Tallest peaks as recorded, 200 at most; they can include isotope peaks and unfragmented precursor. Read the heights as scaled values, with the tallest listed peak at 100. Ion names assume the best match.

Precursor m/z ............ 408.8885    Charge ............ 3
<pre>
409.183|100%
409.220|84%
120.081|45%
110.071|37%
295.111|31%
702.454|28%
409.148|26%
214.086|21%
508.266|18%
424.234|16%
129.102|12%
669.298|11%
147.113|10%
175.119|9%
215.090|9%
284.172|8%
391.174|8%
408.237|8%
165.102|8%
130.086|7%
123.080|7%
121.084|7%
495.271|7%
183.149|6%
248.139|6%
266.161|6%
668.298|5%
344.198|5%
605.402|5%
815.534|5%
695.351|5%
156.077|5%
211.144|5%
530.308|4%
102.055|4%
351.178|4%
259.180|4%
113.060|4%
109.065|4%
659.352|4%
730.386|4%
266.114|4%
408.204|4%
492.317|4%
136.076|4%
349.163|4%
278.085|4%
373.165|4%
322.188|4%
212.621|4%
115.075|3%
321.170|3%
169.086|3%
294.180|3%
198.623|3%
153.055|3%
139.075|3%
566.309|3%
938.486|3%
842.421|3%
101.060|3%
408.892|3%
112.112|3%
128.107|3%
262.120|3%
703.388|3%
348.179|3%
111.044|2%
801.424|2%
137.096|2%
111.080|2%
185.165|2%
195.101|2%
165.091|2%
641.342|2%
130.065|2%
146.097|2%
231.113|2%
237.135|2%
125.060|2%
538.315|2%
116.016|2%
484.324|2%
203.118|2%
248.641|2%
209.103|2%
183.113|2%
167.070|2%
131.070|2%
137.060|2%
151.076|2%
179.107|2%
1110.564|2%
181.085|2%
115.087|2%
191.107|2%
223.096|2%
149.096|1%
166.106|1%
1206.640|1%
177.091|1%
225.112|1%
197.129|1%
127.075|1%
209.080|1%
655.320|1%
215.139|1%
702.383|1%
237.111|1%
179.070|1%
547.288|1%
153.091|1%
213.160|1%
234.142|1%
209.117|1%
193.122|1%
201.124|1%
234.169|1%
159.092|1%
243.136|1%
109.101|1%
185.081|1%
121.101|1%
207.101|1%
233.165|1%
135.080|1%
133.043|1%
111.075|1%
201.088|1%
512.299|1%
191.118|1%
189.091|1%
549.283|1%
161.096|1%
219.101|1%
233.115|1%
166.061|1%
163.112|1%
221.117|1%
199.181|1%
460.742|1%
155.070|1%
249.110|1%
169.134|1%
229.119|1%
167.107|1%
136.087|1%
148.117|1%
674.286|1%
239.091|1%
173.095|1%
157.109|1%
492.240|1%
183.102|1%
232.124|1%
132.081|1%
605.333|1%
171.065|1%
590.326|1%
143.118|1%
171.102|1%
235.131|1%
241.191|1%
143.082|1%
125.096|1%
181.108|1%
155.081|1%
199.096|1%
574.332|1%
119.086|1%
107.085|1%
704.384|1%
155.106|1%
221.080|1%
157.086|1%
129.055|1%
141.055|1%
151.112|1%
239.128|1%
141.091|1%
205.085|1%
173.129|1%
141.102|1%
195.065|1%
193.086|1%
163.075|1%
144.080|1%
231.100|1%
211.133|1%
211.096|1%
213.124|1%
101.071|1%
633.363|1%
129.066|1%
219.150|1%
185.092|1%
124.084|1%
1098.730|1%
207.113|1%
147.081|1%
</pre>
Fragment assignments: 147.113 = y1 +K, 284.172 = y2 +H, 530.308 = y4 +FV, 659.352 = y5 +E, 730.386 = y6 +A, 801.424 = y7 +A, 938.486 = y8 +H, 424.234 = b3 +[+26.0157]-LFH, 212.621 = b3^2, 495.271 = b4 +A, 248.139 = b4^2, 566.309 = b5 +A, 695.351 = b6 +E, 348.179 = b6^2, 842.421 = b7 +F, 129.102 = y1-H2O, 130.086 = y1-NH3, 266.161 = y2-H2O, 512.299 = y4-H2O, 641.342 = y5-H2O, 321.170 = y5-H2O^2, 460.742 = y8-H2O^2, 112.112 = a1, 259.180 = a2, 538.315 = a5, 408.892 = parent^3, 409.183 = internal HAAE, 102.055 = imm(E), 110.071 = imm(H), 120.081 = imm(F), 111.075 = imm(H)+i, 121.084 = imm(F)+i, 148.117 = y1+i, 213.124 = b3^2+i, 248.641 = b4^2+i
Suggested sequence: [+26.0157]-LFHAAEFVHK (0.85); else something unlisted (0.15)
Mods: an acetaldehyde adduct on the N-terminus
Monoisotopic mass: 1223.6451 Da
Precursor mass error: -1.2 ppm
Bond coverage: 8 of 9
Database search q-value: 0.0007
Order not shown by the fragments: L1-F2

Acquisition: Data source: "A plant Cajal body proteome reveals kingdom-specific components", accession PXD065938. The biological source of the sample is Nicotiana benthamiana. Recorded for this sample: material: leaf nuclear fractions and isolated Cajal bodies; extract: fluorescence-activated sorted nuclei and particles, crosslink reversed; method: label-free, Orbitrap Exploris 480, top20 HCD; pooled peak list. Digestion was done with trypsin. Fragment m/z values are singly charged equivalents where a charge could be assigned, and as recorded otherwise.